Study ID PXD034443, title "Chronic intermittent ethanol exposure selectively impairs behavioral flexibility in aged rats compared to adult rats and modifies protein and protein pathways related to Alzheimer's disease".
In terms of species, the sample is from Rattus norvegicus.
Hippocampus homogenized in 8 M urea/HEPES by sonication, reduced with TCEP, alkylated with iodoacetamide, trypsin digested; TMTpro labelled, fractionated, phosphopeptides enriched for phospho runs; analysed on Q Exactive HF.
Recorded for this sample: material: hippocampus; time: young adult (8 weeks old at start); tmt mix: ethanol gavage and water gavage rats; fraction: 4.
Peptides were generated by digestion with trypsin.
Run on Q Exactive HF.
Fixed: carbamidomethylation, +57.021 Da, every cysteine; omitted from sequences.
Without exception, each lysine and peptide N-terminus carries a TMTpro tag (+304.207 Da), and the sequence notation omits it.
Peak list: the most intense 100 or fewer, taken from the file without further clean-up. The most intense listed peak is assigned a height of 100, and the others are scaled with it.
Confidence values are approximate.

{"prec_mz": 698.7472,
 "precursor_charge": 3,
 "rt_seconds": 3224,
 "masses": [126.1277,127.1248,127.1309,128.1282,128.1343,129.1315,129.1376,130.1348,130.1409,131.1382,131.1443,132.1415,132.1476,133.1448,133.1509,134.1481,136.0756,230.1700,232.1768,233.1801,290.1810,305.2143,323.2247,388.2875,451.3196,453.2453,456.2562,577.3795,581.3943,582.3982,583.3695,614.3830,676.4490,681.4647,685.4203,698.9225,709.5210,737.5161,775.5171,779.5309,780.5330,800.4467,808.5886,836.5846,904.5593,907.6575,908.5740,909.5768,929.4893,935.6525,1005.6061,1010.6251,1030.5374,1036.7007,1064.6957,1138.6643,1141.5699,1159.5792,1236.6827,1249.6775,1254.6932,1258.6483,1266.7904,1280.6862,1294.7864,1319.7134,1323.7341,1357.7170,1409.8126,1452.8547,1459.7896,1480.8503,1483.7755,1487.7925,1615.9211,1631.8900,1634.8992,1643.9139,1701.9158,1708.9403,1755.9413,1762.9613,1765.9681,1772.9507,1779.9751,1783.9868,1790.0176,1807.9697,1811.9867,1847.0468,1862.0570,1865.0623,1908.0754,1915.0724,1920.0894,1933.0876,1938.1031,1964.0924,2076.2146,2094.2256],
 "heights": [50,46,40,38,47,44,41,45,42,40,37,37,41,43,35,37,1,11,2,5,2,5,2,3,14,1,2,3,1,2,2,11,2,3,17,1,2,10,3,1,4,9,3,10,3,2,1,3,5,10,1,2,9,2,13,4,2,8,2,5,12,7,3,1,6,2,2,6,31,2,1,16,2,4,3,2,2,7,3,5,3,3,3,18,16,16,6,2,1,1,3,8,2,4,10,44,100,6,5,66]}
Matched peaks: {"451.3196": "y1", "614.3830": "y2", "685.4203": "y3", "800.4467": "y4", "929.4893": "y5", "1030.5374": "y6", "1159.5792": "y7", "1258.6483": "y8", "1357.7170": "y9", "453.2453": "y9^3", "737.5161": "b1", "836.5846": "b2", "935.6525": "b3", "1064.6957": "b4", "583.3695": "b5^2", "1294.7864": "b6", "1409.8126": "b7", "1480.8503": "b8", "1643.9139": "b9", "1141.5699": "y7-H2O", "709.5210": "a1", "808.5886": "a2", "907.6575": "a3", "1036.7007": "a4", "1266.7904": "a6", "1452.8547": "a8", "1615.9211": "a9", "2094.2256": "parent", "136.0756": "Imm-Y", "305.2143": "tag ion", "126.1277": "tag reporter", "127.1248": "tag reporter", "127.1309": "tag reporter", "128.1282": "tag reporter", "128.1343": "tag reporter", "129.1315": "tag reporter", "129.1376": "tag reporter", "130.1348": "tag reporter", "130.1409": "tag reporter", "131.1382": "tag reporter", "131.1443": "tag reporter", "132.1415": "tag reporter", "132.1476": "tag reporter", "133.1448": "tag reporter", "133.1509": "tag reporter", "134.1481": "tag reporter"}
Sequence: KVVETEDAYK [very high, 99%]
Calculated mass: 2093.2190 Da
Explained intensity: 73%
Bonds covered: 9 of 9
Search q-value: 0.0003
From protein: Ras-related protein Rab-35 (Rab35, Q5U316)
Location: 128-137
Order taken from the database: none